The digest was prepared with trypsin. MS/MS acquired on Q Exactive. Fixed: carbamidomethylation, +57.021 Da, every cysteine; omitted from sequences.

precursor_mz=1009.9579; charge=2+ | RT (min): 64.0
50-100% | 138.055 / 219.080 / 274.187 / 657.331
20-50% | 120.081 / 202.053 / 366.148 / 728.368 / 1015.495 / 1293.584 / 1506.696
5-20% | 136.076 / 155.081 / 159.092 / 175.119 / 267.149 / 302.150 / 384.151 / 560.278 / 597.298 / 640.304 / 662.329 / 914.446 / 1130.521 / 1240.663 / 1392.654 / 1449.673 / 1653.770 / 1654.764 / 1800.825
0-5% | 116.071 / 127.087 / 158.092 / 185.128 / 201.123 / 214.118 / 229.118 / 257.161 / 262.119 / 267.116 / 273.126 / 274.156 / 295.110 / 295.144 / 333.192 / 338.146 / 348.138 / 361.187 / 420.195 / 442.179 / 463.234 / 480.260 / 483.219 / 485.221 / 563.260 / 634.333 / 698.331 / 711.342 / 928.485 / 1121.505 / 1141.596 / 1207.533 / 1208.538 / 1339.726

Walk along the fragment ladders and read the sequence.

Precursor m/z = 1009.9579, charge = 2+, neutral mass = 2017.901 Da.

y series, read from the C-terminus, beginning at water plus a proton (19.018):
y1 175.119: +156.101 = R
y2 274.187: +99.068 = V
y(n) 560.278: +286.091 = a stretch that the mass alone does not identify
y(n) 657.331: +97.053 = P
y(n) 728.368: +71.037 = A
y(n) 914.446: +186.078 = W
y(n) 1015.495: +101.049 = T
y(n) 1130.521: +115.026 = D
y(n) 1293.584: +163.063 = Y
y(n) 1392.654: +99.070 = V
y(n) 1449.673: +57.019 = G
y(n) 1506.696: +57.023 = G
y(n) 1653.770: +147.074 = F
y(n) 1800.825: +147.055 = F
Gap between the last y ion and the whole peptide (MH+): 218.08 = a gap that may be A + M(+15.99), or M + S (this step gives no order)

b series, N-terminal residue first, counted from a proton (1.007):
b2 219.080: +218.073 = a gap that may be A + M(+15.99), or M + S (this step gives no order)
b3 366.148: +147.068 = F

These steps get as far as <gap 218.073>FFGGVYDTWAP<gap 286.091>VR, leaving the gaps open.

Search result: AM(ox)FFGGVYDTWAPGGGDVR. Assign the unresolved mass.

The gap of 218.073 is AM(ox), calculated 218.073.
The gap of 286.091 is GGGD, calculated 286.091.
Total: 2017.899 Da calculated, 2017.901 Da from the precursor.

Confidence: 99%
Assignments:
immonium F	120.081
immonium Y	136.076
b2-CH4SO	155.081
y1-NH3	158.092
immonium W	159.092
y1	175.119
int. GGV	214.118
b2	219.080
y2-NH3	257.161
int. FGG	262.119
int. M(ox)F-CO	267.116
int. FF-CO	267.149
y2	274.187
int. M(ox)F	295.110
int. FF	295.144
b3-CH4SO	302.150
b3-H2O	348.138
int. FGGV	361.187
b3	366.148
int. PGGGD	384.151
int. M(ox)FF	442.179
int. PGGGDV	483.219
y6	560.278
b6-CH4SO	563.260
y7-NH3	640.304
y7	657.331
b7-CH4SO	662.329
y8-NH3	711.342
y8	728.368
y9	914.446
y10	1015.495
y11	1130.521
y12	1293.584
y13	1392.654
y14	1449.673
y15	1506.696
y16	1653.770
y16 iso1	1654.764
y17	1800.825